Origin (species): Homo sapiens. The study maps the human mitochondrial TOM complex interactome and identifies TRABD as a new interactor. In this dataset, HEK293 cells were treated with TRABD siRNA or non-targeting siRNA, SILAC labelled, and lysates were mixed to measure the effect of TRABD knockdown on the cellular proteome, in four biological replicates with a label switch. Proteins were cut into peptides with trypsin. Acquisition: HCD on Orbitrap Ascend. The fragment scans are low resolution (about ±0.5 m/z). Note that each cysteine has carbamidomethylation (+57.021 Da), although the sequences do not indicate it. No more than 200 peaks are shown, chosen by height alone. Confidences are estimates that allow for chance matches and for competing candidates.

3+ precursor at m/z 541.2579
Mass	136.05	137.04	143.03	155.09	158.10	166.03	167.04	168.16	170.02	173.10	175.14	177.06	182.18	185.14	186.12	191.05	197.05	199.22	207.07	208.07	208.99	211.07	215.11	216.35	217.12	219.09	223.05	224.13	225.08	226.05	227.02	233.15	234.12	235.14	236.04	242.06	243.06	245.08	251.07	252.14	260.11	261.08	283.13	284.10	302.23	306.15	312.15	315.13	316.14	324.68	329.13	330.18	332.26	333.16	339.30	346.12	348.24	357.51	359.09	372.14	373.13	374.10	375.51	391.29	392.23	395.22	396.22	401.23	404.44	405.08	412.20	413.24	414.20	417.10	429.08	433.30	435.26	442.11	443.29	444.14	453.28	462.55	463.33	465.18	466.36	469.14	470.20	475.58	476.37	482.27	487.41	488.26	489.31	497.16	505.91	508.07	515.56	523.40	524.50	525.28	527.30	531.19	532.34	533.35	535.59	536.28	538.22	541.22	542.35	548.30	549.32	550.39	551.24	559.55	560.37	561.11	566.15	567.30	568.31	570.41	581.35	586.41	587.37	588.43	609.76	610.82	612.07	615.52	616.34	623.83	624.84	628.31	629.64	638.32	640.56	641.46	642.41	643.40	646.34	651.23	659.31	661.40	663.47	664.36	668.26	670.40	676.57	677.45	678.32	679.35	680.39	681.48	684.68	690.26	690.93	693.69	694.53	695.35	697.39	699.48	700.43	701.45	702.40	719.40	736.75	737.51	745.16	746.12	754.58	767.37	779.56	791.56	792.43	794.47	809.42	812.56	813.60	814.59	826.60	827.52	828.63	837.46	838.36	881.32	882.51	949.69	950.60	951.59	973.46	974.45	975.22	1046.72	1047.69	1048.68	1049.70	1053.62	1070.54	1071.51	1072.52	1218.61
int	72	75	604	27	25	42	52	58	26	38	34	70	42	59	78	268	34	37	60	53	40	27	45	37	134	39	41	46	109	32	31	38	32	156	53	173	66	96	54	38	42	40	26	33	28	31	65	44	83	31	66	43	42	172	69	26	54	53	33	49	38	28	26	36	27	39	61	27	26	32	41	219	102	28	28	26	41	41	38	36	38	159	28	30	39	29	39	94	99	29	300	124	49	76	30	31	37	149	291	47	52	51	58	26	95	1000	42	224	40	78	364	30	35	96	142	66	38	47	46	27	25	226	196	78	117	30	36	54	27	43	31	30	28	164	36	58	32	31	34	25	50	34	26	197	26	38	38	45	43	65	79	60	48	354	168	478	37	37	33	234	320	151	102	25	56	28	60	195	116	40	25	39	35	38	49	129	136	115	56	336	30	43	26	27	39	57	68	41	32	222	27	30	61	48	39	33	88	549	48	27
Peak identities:
  185.14 y1
  316.14 y2
  413.24 y3
  549.32 y4
  664.36 y5
  827.52 y6
  974.45 y7
  487.41 y7²⁺
  1071.51 y8
  536.28 y8²⁺
  1218.61 y9
  609.76 y9²⁺
  638.32 y10²⁺
  219.09 b2
  551.24 b5
  191.05 a2
  535.59 prec-H2O³⁺
  136.05 imm Y
  550.39 y4 isotope
  828.63 y6 isotope
  1072.52 y8 isotope
Candidate peptides:
1. SMQGFPFYDK[Label:13C(6)15N(2)]PMR[Label:13C(6)15N(4)] | confident
PTMs: a heavy SILAC label on K10 and a heavy SILAC label on R13
Calculated monoisotopic mass: 1620.7548 Da
Precursor mass error: -1.8 ppm
Bonds covered: 11 of 12
Precursor neutral mass: 1620.752 Da